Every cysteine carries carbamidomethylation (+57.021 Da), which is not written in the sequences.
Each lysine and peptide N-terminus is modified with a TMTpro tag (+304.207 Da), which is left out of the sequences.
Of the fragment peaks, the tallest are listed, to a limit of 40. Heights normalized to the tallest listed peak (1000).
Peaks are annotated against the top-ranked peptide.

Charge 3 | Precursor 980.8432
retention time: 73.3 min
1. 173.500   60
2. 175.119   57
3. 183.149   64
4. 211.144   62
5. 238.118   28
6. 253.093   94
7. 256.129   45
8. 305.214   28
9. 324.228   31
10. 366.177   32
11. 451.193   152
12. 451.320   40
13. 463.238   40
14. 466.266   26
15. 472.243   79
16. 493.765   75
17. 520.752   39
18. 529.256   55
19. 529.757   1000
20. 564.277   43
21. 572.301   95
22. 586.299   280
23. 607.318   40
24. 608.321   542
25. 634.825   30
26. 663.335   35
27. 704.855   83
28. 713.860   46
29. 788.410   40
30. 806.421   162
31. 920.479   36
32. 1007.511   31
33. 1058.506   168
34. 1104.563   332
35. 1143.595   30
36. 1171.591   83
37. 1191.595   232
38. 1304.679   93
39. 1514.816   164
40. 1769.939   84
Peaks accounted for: {"b7(2+)": 529.76, "b3": 608.32, "y12": 1104.56, "b8(2+)": 586.30, "y13": 1191.60, "b7": 1058.51, "y16": 1514.82, "b5": 806.42, "internal DPTH": 451.19, "internal HD": 253.09, "y14": 1304.68, "y19": 1769.94, "b8": 1171.59, "b11-18(2+)": 704.86, "b6(2+)": 472.24, "internal LP-28": 183.15, "internal LP": 211.14, "y1": 175.12, "b11(2+)": 713.86, "internal PGT": 256.13, "internal PTHDL": 564.28, "b6-18(2+)": 463.24, "b5-18": 788.41, "b7-18(2+)": 520.75, "y10": 920.48, "b10(2+)": 663.34, "internal HDL": 366.18, "internal PLL": 324.23, "y11": 1007.51, "a8": 1143.60, "b9(2+)": 634.83, "cleaved tag": 305.21, "internal PGT-18": 238.12, "internal PGTPL": 466.27}
Peptide call: TSDPTHDLPGTPLLSPSSSTSALGAAR, 99%
Modified residues: only the fixed ones; Precursor error: -2.8 ppm; Intensity explained: 92%; Bond coverage: 14 of 26; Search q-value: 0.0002; Protein match: Protein TANC2 (Tanc1, A6JF67); Location: 448-474; Protein's organism: Rattus norvegicus; Observed mass: 2939.508 Da; Residues the ladder does not order: T1-D3, P4-T5, P12-L13, S18-A26

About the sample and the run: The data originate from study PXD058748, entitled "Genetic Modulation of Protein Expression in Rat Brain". Sample: Rattus norvegicus. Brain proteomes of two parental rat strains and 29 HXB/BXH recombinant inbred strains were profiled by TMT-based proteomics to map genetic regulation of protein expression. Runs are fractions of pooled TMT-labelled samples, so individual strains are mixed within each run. Conditions of this sample: material: whole brain. Protease used: trypsin. Instrument: Orbitrap Fusion; fragmentation: HCD.